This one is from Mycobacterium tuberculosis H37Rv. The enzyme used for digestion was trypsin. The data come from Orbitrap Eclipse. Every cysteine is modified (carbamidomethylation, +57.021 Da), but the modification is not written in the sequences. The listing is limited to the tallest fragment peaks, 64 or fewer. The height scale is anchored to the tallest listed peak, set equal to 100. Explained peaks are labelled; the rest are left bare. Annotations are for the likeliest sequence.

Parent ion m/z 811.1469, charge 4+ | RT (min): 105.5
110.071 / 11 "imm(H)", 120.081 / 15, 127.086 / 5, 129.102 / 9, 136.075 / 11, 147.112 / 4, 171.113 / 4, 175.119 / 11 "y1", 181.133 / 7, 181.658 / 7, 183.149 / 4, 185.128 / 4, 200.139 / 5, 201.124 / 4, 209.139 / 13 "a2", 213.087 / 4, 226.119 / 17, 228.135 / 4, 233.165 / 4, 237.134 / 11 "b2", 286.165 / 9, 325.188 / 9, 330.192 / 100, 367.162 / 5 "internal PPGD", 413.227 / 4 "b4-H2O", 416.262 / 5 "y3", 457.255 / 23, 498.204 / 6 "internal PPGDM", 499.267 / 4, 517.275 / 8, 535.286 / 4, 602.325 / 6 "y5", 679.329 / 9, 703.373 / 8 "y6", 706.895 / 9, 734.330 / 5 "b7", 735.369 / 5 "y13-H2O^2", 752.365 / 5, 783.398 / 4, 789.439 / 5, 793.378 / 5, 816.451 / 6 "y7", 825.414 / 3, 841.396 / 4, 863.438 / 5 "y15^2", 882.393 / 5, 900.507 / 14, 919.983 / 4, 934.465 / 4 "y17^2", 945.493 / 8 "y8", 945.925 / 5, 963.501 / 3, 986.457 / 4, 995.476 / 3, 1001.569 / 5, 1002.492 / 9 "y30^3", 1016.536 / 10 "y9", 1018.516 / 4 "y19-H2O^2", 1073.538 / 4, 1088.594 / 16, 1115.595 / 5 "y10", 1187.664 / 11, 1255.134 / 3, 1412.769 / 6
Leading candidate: HVPPGDMPGGTAAADAAHTEDKVAELTADLQR
Estimated confidence: highly likely
Mods: none | Calculated monoisotopic mass: 3240.5470 Da | Share of listed intensity explained: 26% | Bonds covered: 12 of 31 | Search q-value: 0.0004 | From protein: Protein GrpE (grpE, P9WMT5) | Location: 33-64 | Taxon: Mycobacterium tuberculosis | Measured neutral mass: 3240.558 Da | Order not shown by the fragments: H1-V2, P3-M7, P8-D15, H18-K22, A28-D29, L30-Q31